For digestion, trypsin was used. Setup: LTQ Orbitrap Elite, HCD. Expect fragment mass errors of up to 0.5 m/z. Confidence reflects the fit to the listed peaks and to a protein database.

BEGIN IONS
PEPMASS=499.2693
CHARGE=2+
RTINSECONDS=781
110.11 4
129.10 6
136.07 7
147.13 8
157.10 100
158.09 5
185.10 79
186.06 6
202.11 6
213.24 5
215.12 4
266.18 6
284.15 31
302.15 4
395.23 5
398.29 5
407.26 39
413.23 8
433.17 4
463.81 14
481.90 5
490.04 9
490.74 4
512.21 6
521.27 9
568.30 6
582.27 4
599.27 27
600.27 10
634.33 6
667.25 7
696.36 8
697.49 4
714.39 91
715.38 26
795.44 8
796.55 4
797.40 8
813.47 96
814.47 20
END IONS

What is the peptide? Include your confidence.
ALVDSVEHK 0.99

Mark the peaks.
imm H 110.11; y1-H2O 129.10; y1 147.13; a2 157.10; b2 185.10; y2 284.15; y3-H2O 395.23; y7++ 407.26; y3 413.23; y8++ 463.81; prec-H2O++ 490.04; y4 512.21; b6-NH3 568.30; y5-NH3 582.27; y5 599.27; y5 iso1 600.27; b7-H2O or y6-H2O 696.36; y6 714.39; y6 iso1 715.38; y7-H2O 795.44; y7-H2O iso1 796.55; y7 813.47; y7 iso1 814.47

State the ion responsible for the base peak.
What appears at m/z 157.10 is a2, namely the first 2 residues (AL), charge 1+, minus CO.

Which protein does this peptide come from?
Citramalate synthase (Ccel_3433, B8I1T6, Ruminiclostridium cellulolyticum), residues 509 to 517.

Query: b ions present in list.
b2.

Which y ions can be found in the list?
y1, y2, y3, y4, y5, y6, y7 and y8.